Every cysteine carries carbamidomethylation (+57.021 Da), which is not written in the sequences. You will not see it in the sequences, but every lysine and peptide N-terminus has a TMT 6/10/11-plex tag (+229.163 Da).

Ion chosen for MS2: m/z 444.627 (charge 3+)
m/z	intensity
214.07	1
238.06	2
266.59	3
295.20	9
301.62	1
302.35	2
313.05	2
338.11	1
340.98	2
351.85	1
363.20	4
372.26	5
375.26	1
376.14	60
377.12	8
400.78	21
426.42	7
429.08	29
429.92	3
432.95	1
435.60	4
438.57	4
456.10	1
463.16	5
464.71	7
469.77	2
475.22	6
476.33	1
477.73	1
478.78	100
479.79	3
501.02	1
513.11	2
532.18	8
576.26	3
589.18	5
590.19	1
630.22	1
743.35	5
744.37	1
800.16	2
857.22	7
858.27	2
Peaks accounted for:
ion	m/z
y2^2	238.06
y3^2	266.59
y4^2	295.20
b5-18^2	363.20
b5^2	372.26
y1	376.14
y1+i	377.12
b6^2	400.78
b7^2	429.08
b8-18^2	469.77
y2	475.22
y2+i	476.33
b8^2	478.78
y3	532.18
y4	589.18
y4+i	590.19
b4	630.22
b5	743.35
b5+i	744.37
Peptide: LLSSLGGVK
Posterior probability: 99%
Formula: C55[13C]8H112N12[15N]2O16 | Intensity explained: 81% | Bonds covered: 5 of 8 | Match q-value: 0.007 | Protein match: Stalled ribosome sensor GCN1 (Gcn1, E9PVA8) | Location: 591-599 | Organism: Mus musculus | Precursor neutral mass: 1330.859 Da | Residues whose order the peaks leave open: L1-S4

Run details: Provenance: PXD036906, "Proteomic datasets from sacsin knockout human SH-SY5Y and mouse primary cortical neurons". Organism: Mus musculus. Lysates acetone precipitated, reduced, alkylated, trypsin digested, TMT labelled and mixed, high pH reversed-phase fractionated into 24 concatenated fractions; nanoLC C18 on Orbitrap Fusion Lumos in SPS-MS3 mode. Proteolysis was carried out with trypsin. Fragmented using CID. Fragments were measured at unit resolution, so match them within 0.5 m/z.